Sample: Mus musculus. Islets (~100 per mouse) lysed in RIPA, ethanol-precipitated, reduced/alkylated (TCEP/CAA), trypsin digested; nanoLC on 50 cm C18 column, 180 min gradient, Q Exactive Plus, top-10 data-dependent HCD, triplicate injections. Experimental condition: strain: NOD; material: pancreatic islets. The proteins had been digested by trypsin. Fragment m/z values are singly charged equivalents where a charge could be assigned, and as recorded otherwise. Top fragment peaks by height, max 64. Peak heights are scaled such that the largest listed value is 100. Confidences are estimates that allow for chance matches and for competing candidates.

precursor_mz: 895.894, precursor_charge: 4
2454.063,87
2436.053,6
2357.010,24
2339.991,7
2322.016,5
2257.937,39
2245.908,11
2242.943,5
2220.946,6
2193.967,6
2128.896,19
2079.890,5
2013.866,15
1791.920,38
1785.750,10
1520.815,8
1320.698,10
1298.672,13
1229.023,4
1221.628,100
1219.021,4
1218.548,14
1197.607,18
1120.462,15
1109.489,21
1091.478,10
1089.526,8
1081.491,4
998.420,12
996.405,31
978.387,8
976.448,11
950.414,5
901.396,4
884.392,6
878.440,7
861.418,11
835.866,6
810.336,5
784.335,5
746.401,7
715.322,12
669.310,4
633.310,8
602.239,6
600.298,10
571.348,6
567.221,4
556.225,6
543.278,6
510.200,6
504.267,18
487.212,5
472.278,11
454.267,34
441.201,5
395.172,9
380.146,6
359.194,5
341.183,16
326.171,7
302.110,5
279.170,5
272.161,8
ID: no confident match